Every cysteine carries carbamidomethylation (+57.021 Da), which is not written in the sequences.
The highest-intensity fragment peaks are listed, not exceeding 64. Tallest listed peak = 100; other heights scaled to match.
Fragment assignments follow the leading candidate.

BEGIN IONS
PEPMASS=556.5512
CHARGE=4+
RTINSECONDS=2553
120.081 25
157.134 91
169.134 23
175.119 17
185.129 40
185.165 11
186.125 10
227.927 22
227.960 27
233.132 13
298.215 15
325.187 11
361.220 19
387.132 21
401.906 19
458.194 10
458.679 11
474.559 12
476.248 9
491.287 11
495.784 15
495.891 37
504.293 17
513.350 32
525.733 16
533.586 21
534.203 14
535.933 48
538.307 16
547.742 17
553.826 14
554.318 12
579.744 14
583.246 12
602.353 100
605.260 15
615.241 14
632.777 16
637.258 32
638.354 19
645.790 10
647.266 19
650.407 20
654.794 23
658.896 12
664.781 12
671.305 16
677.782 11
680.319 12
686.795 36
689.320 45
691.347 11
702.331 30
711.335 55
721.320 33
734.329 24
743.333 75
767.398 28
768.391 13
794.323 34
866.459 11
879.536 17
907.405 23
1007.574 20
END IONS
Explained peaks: no assignments
Best match: no reliable match

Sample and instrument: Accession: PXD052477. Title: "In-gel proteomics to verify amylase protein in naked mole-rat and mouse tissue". The study's record names Mus musculus and Heterocephalus glaber. Sample details: extract: in-gel tryptic digest. Proteins were digested with trypsin. Mass spectrometer: Orbitrap Exploris 480. Fragmentation method: HCD.